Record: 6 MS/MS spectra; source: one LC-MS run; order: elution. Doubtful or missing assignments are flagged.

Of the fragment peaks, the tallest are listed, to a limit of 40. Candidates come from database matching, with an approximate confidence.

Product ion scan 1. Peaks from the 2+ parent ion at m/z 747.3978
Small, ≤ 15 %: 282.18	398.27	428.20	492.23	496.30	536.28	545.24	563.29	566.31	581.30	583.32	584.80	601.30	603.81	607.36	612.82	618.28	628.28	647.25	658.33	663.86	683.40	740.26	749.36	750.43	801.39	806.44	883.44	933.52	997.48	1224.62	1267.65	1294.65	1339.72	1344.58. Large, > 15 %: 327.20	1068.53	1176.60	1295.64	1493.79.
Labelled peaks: 883.44 is y7, 997.48 is y8 +N, 1068.53 is y9 +A, 1224.62 is y11 +GV, 612.82 is y11++, 1295.64 is y12 +A, 327.20 is b4, 1493.79 is precursor
Matches:
  VVAGVANALAH(+15.99)RYH (0.20)
  VVAGVANALAHRYH(+15.99) (0.15)
  anything else (0.65)
Same sequence; the site is what is uncertain.

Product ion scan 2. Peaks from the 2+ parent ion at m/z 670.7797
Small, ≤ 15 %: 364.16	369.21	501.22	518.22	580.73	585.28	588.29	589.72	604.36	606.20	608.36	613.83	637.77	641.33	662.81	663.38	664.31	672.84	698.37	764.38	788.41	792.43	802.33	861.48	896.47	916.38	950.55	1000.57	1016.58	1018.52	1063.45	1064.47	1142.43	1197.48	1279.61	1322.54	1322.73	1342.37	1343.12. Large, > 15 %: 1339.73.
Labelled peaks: 364.16 is y3 +C(+57.02)GK, 501.22 is y4 +H, 802.33 is y6 +WD, 916.38 is y7 +N, 1063.45 is y8 +F, 580.73 is y9-NH3++
Matches:
  YNFNWDHC(+57.02)GK (0.90)
Explained intensity: 12%; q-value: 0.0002

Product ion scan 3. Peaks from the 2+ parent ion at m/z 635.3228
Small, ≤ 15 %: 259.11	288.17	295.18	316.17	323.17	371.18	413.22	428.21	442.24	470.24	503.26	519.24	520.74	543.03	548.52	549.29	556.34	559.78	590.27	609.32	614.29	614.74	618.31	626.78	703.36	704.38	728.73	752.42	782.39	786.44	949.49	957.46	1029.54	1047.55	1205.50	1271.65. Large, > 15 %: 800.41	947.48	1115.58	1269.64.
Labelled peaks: 519.24 is y4, 590.27 is y5 +A, 703.36 is y6 +L, 800.41 is y7 +P, 947.48 is y8 +F, 1115.58 is y10 +S(-18.01)V, 323.17 is b4, 470.24 is b5 +F, 549.29 is b6-H2O, 295.18 is a4, 442.24 is a5, 1269.64 is precursor, 316.17 is int. S(-18.01)VF
Matches:
  GPS(-18.01)VFPLAPC(+57.02)SR (0.90)
Explained intensity: 80%; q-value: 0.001

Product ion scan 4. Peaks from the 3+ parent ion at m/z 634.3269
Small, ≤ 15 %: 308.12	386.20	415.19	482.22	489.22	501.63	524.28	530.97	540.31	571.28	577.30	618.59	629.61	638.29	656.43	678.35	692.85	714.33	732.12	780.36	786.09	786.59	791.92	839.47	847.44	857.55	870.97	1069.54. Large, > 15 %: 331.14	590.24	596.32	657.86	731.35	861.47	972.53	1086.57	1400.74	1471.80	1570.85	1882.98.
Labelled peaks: 731.35 is y6, 972.53 is y8 +LK, 1086.57 is y9 +N, 1400.74 is y12 +SNL, 1471.80 is y13 +A, 1570.85 is y14 +V, 524.28 is y14+++, 870.97 is y16++ +GL, 331.14 is b3 +C(+57.02)GL, 714.33 is y6-NH3, 1069.54 is y9-NH3, 577.30 is b11-NH3++
Matches:
  C(+57.02)GLVASNLNLKPGEC(+57.02)LR (0.90)
Explained intensity: 51%; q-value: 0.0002

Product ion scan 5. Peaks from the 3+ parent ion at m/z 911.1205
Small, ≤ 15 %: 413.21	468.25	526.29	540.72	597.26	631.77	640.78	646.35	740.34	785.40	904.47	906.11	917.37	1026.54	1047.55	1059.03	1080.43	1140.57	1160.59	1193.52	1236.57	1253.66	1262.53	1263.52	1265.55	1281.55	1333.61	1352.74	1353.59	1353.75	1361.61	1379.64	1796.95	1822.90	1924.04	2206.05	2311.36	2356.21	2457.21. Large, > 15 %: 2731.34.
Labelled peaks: 413.21 is y3 +HEK, 526.29 is y4 +L, 785.40 is y6 +C(+57.02)V, 1026.54 is y8 +QL, 1140.57 is y9 +N, 1253.66 is y10 +L, 1352.74 is y11 +V, 917.37 is b7, 1080.43 is b8 +Y, 540.72 is b8++, 1193.52 is b9 +L, 597.26 is b9++, 640.78 is b10++ +S, 2206.05 is b18, 1262.53 is b10-H2O, 1263.52 is b10-NH3, 631.77 is b10-H2O++, 1361.61 is b11-H2O, 2731.34 is precursor, 1353.75 is y11 isotope
Matches:
  (+57.02)-RMPC(+57.02)AEDYLSVVLNQLC(+57.02)VLHEK (0.45)
  RMPC(+57.02)AED(+57.02)YLSVVLNQLC(+57.02)VLHEK (0.10)
  RMPC(+57.02)AE(+57.02)DYLSVVLNQLC(+57.02)VLHEK (0.10)
  RM(+57.02)PC(+57.02)AEDYLSVVLNQLC(+57.02)VLHEK (0.10)
  anything else (0.25)
Same sequence; the site is what is uncertain.

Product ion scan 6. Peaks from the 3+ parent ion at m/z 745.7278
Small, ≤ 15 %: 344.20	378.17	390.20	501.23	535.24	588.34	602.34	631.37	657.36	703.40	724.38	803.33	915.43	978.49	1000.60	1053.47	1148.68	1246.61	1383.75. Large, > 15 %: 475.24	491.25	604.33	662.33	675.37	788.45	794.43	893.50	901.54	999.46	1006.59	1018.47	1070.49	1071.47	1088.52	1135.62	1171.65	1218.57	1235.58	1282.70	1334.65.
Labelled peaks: 588.34 is y5, 675.37 is y6 +S, 788.45 is y7 +I, 901.54 is y8 +L, 1000.60 is y9 +V, 803.33 is b7, 1088.52 is b10 +LTA, 1235.58 is b11 +F, 1334.65 is b12 +V, 724.38 is b13++ +L, 657.36 is y6-H2O, 999.46 is b9-H2O, 1070.49 is b10-H2O, 1071.47 is b10-NH3, 1218.57 is b11-NH3
Matches:
  NNEKDMALTAFVLISLQEAK (0.90)
Explained intensity: 54%; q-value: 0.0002

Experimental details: Sampled organism(s): Homo sapiens. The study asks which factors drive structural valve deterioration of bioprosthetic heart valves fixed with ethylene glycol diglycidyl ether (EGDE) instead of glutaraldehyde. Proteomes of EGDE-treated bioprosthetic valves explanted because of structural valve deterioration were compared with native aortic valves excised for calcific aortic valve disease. Digestion enzyme: trypsin. The instrument was maXis.